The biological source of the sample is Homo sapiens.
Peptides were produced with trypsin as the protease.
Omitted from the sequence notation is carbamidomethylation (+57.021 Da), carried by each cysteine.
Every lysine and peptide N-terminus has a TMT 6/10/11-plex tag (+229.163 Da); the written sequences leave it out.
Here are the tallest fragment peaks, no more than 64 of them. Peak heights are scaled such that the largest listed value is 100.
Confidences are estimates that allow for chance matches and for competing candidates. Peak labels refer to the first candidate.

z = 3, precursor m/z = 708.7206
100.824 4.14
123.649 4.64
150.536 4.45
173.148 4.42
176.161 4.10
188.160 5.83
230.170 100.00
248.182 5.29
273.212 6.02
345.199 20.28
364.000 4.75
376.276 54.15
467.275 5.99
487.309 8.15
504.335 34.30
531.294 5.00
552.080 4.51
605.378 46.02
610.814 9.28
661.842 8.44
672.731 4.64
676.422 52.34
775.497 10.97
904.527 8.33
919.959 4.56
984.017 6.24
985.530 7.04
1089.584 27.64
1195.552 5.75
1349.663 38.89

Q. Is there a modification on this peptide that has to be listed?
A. No, nothing to report.

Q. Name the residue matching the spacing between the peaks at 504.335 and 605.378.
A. For a gap of 101.043, the match is threonine (T), with residue mass 101.048.

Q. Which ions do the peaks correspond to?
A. 376.276 -> y1, 504.335 -> y2, 605.378 -> y3, 676.422 -> y4, 775.497 -> y5, 904.527 -> y6, 345.199 -> b1, 1089.584 -> b5, 610.814 -> b6^2+, 1349.663 -> b7, 487.309 -> y2-NH3, 230.170 -> cleaved tag

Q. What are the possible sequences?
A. DKEEEMEVATQK (99%)

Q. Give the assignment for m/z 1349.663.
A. You are looking at b7 at m/z 1349.663, which corresponds to the first 7 residues (DKEEEME), charge 1+.